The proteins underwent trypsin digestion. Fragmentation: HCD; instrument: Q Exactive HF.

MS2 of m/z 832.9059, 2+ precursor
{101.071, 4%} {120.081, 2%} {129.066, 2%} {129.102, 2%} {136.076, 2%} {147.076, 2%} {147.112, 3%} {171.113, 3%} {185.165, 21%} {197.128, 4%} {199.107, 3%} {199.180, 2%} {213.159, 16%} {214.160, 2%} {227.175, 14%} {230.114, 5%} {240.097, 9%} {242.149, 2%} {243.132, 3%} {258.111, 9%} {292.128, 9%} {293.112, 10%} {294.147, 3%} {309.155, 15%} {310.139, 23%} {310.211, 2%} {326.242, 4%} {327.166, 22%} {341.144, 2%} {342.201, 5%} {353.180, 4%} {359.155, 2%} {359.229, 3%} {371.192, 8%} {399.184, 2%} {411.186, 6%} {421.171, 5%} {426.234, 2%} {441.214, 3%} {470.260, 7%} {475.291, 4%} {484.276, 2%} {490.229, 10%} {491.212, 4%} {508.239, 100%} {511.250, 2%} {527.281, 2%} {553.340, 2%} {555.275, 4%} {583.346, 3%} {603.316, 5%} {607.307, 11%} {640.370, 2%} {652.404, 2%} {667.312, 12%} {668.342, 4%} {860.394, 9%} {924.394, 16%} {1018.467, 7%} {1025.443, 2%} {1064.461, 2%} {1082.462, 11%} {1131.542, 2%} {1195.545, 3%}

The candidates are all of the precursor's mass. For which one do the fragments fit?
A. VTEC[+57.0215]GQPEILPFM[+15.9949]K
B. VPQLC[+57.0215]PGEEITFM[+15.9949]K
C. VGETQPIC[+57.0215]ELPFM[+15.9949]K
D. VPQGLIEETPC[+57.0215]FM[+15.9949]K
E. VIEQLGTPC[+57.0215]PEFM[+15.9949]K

Option E, VIEQLGTPC[+57.0215]PEFM[+15.9949]K. A count of matched b and y ions gives 3 for A, 4 for B, 3 for C, 4 for D and 13 for E.

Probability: 99%
Ion assignments: {"y1": 147.11, "y2": 294.15, "y3": 441.21, "y5": 667.31, "y7": 924.39, "y8": 1025.44, "y9": 1082.46, "y10": 1195.55, "b2": 213.16, "b3": 342.20, "b4": 470.26, "b5": 583.35, "b6": 640.37, "y1-H2O": 129.10, "y5-CH4SO": 603.32, "y7-CH4SO": 860.39, "y9-CH4SO": 1018.47, "y9-H2O": 1064.46, "y10-CH4SO": 1131.54, "a2": 185.17, "int(IEQ-H2O)": 353.18, "int(IEQ)": 371.19, "int(IEQL)": 484.28, "imm(Q)": 101.07, "imm(F)": 120.08}